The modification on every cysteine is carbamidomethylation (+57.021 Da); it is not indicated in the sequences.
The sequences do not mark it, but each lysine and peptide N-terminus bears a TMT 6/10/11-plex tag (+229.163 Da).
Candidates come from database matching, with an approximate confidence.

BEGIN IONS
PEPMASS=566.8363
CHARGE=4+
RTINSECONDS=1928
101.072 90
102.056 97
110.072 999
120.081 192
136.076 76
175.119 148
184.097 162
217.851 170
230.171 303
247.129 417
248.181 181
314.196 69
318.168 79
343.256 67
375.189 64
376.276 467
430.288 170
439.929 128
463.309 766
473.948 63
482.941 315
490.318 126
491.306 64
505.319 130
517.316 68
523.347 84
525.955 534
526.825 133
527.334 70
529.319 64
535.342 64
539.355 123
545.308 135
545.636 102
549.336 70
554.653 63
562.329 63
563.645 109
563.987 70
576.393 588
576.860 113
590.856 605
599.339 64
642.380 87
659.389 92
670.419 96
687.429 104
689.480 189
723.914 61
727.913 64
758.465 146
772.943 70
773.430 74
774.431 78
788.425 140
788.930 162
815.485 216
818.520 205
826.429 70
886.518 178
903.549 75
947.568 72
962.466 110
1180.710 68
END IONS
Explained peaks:
y(1) +K: 376.276
y(2) +S: 463.309
y(3) +I: 576.393
y(4) +I: 689.480
y(5) +E: 818.520
y(6) +E: 947.568
b(1) +L: 343.256
b(7) 2+: 526.825
b(8) +Q: 1180.710
b(8) 2+: 590.856
b(9) 2+ +H: 659.389
b(9) 3+: 439.929
b(10) 2+ +E: 723.914
b(10) 3+: 482.941
b(11) 2+ +E: 788.425
b(11) 3+: 525.955
b(12) 3+ +I: 563.645
prec-H2O 4+: 562.329
imm(Q): 101.072
imm(E): 102.056
imm(H): 110.072
imm(Y): 136.076
cleaved tag: 230.171
b(11) 2+ iso1: 788.930
Match: LRPVPPYQHEEIISK, probability 0.99
PTMs: only the fixed ones
Formula: C99[13C]8H172N24[15N]2O27
Share of listed intensity explained: 58%
From protein: Zinc finger protein 618 (Zfp618, A0ABK0LRP2)
Position in protein: 828-842
Precursor neutral mass: 2263.316 Da
Residues the ladder does not order: R2-Y7

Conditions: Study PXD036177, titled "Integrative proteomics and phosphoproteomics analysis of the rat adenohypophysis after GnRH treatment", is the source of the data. The sample was prepared from Rattus norvegicus. Sample details: material: adenohypophysis; multiplexed conditions: negative control and GnRH (gonadorelin) treated. Digestion: trypsin. The fragmentation method was HCD, and the measurements were made on Q Exactive HF.